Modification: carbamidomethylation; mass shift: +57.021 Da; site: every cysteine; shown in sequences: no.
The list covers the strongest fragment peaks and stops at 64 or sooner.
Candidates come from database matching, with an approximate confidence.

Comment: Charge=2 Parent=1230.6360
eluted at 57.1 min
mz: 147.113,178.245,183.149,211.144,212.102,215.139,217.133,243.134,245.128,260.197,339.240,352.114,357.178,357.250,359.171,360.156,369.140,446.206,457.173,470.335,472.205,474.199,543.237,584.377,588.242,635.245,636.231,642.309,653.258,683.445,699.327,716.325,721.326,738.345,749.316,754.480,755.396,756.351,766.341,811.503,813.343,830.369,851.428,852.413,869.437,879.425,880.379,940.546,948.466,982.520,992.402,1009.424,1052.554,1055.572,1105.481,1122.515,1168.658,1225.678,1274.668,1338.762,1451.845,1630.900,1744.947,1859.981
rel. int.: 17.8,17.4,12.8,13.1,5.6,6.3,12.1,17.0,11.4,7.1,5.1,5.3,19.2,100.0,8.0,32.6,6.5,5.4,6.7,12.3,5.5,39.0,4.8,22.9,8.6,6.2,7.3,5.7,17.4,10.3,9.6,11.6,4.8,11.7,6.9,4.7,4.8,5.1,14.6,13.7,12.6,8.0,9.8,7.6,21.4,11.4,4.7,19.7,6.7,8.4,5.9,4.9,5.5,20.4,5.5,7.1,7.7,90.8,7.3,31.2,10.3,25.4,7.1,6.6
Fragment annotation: nothing assigned
Candidate: no peptide assigned
Measured neutral mass: 2459.257 Da

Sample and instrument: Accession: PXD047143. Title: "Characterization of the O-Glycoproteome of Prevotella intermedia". Source organism: Prevotella intermedia ATCC 25611 = DSM 20706. Sample details: strain: ATCC 25611. The digest was prepared with trypsin. MS instrument: Orbitrap Fusion Lumos.